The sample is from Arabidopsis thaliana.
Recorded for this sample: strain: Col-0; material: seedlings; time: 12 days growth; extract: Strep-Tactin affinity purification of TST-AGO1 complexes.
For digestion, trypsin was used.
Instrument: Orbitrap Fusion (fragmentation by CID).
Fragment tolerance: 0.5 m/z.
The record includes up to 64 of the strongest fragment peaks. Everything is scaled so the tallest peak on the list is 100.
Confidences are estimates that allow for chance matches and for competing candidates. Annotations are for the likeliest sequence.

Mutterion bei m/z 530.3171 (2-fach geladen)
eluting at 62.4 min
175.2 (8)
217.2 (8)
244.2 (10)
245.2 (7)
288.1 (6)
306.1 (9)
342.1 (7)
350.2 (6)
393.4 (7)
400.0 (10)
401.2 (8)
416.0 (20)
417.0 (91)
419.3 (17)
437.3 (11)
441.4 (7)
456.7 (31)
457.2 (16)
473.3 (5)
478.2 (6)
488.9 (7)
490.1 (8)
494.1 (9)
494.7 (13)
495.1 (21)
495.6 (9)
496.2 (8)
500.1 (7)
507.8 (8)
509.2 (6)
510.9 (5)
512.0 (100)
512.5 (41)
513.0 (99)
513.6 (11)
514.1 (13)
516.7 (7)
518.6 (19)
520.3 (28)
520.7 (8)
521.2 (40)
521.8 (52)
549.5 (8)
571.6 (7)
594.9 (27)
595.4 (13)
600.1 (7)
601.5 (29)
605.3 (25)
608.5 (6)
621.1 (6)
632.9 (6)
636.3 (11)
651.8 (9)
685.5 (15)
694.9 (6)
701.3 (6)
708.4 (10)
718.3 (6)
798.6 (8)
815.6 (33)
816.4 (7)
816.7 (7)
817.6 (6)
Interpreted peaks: 175.2 y1, 306.1 y2, 419.3 y3, 605.3 y5, 718.3 y6, 342.1 b3, 288.1 y2-H2O, 437.3 b4-H2O, 521.2 precursor-H2O++
Possible sequences:
1. ELVLSVLMR: 0.99
Error: +3.6 ppm
Matched intensity: 12%
Backbone bonds with an ion: 5 of 8
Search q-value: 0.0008
Order not fixed by the main ion series: E1-V3, S5-V6